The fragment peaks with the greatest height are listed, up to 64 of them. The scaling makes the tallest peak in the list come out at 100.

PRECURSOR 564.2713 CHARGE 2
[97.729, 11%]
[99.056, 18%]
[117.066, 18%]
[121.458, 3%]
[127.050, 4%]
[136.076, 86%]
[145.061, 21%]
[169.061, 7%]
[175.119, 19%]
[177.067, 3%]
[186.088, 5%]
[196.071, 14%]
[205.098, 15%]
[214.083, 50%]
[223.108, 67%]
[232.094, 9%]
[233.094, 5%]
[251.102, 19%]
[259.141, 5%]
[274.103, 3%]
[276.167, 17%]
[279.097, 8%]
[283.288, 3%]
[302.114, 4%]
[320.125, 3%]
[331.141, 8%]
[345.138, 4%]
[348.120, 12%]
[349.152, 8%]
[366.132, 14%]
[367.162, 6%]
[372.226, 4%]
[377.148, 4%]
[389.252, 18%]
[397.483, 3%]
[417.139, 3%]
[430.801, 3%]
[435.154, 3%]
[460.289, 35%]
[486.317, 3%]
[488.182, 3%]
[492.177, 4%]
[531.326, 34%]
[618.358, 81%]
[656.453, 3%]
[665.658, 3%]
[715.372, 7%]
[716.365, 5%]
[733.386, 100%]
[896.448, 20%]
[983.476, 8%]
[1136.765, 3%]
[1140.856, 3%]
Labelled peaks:
  117.066 a2
  127.050 b2-H2O
  136.076 imm Y
  145.061 b2
  175.119 y1
  214.083 b3-H2O
  223.108 internal-SY-CO
  232.094 b3
  233.094 internal-SY-H2O
  251.102 internal-SY
  259.141 y2-NH3
  274.103 internal-DSA
  276.167 y2
  279.097 internal-YD
  348.120 internal-SYD-H2O
  366.132 internal-SYD
  372.226 y3-NH3
  377.148 b4-H2O
  389.252 y3
  460.289 y4
  492.177 b5-H2O
  531.326 y5
  618.358 y6
  715.372 y7-H2O
  716.365 y7-NH3
  733.386 y7
  896.448 y8
  983.476 y9
Leading candidate: GSSYDSAALTR
Probability correct: 0.99
Modifications: none
Monoisotopic mass: 1126.5255 Da
Error: +2.3 ppm
Backbone bonds with an ion: 9 of 10
Organism: Chlamydomonas reinhardtii
Observed mass: 1126.528 Da

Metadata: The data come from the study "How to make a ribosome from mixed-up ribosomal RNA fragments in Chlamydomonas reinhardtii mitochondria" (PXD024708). The analysed material came from Chlamydomonas reinhardtii. Proteolysis: trypsin. Acquisition instrument: Q Exactive.